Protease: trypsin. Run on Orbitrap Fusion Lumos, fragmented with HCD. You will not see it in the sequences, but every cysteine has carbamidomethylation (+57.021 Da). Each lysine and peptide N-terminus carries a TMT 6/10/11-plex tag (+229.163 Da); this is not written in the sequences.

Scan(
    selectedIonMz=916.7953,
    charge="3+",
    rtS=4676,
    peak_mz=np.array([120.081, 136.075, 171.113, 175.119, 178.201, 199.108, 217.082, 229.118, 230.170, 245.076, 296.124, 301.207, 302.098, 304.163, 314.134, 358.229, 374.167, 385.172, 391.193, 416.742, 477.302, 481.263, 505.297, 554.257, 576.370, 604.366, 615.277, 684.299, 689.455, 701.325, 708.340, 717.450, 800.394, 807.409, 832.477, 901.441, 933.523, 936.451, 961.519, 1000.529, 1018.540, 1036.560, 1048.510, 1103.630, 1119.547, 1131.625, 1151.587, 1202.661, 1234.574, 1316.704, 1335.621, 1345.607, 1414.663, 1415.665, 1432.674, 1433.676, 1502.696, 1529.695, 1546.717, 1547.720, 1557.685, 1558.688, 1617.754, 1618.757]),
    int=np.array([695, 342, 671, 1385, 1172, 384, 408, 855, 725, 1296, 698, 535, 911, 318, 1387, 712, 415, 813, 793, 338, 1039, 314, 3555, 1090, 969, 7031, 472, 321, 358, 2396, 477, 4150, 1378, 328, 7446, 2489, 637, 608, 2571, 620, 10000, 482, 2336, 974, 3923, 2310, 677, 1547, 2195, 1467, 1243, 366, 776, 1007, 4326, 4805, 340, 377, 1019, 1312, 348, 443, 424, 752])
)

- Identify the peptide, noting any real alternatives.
  AGFVLDEGLANPTDAFTVFYSER (prob. 99%)

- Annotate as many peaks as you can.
  - 1018.540: b8
- 832.477: b6
- 604.366: b4
- 1433.676: y12 isotope
- 1432.674: y12
- 717.450: b5
- 1119.547: y9
- 505.297: b3
- 961.519: b7
- 901.441: y7
- 701.325: y5
- 1048.510: y8
- 1131.625: b9
- 1234.574: y10
- 1202.661: b10
- 1316.704: b11
- 314.134: PTD internal
- 175.119: y1
- 800.394: y6
- 1547.720: y13 isotope
- 245.076: DE internal
- 1335.621: y11
- 554.257: y4
- 477.302: a3
- 1546.717: y13
- 1415.665: y12-H2O isotope
- 1103.630: a9
- 576.370: a4
- 302.098: DEG internal
- 229.118: LD internal
- 385.172: PTDA internal
- 391.193: y3
- 1414.663: y12-H2O
- 1618.757: y14 isotope
- 230.170: tag ion
- 358.229: b2
- 296.124: PTD-H2O internal
- 120.081: imm. F
- 171.113: GL internal
- 933.523: a7
- 1000.529: b8-H2O
- 301.207: b1
- 1617.754: y14
- 374.167: y3-NH3
- 217.082: TD internal
- 199.108: PT internal
- 1529.695: y13-NH3
- 689.455: a5
- 136.075: imm. Y
- 684.299: y5-NH3
- 304.163: y2

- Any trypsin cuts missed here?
  No, none.

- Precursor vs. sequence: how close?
  Calculated m/z 916.7955 implies an error of -0.2 ppm.

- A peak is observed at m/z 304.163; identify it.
  The ion at m/z 304.163 is y2, corresponding to the last 2 residues (ER), charge 1+.

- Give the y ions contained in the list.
  y1, y2, y3, y4, y5, y6, y7, y8, y9, y10, y11, y12, y13 and y14.